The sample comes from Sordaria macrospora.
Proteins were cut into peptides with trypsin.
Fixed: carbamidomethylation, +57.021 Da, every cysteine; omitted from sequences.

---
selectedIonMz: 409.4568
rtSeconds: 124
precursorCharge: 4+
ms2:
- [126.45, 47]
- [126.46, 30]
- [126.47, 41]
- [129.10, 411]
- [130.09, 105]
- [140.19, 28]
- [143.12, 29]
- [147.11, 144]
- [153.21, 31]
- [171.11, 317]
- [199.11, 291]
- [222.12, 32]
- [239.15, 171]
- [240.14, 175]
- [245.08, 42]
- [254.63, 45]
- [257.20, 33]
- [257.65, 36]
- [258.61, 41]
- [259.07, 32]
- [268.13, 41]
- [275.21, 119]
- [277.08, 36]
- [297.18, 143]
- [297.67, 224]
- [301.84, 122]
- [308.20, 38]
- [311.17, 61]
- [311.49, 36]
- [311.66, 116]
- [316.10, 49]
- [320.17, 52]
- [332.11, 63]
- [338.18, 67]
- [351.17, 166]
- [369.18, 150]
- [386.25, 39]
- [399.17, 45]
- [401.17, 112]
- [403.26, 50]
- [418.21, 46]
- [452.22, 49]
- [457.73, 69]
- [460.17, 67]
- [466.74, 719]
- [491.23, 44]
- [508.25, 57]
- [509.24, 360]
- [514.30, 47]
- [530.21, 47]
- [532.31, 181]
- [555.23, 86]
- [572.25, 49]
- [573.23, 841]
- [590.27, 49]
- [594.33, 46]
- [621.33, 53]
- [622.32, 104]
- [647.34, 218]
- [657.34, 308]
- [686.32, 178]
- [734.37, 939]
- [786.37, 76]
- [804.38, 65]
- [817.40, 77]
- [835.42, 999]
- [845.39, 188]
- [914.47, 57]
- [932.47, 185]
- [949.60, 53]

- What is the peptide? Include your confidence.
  {"QKEM[Oxidation]GLPTSDEQKK": "99%"}

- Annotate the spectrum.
  129.10: y1-H2O
130.09: y1-NH3
143.12: GL-CO internal
147.11: y1
171.11: GL internal
199.11: PT internal
239.15: b2-H2O
240.14: b2-NH3
245.08: DE internal
257.20: y2-H2O
257.65: y4-H2O++
258.61: b4-NH3++
259.07: EM[Oxidation]-H2O internal
275.21: y2
277.08: EM[Oxidation] internal
311.49: y8+++
332.11: SDE internal
369.18: b3-NH3
401.17: PTSD internal
403.26: y3
418.21: y7++
457.73: y8-H2O++
460.17: SDEQ internal
466.74: y8++
514.30: y4-H2O
530.21: PTSDE internal
532.31: y4
572.25: b5-H2O
573.23: b5-NH3
647.34: y5
686.32: b6-NH3
734.37: y6
817.40: y7-H2O
835.42: y7
932.47: y8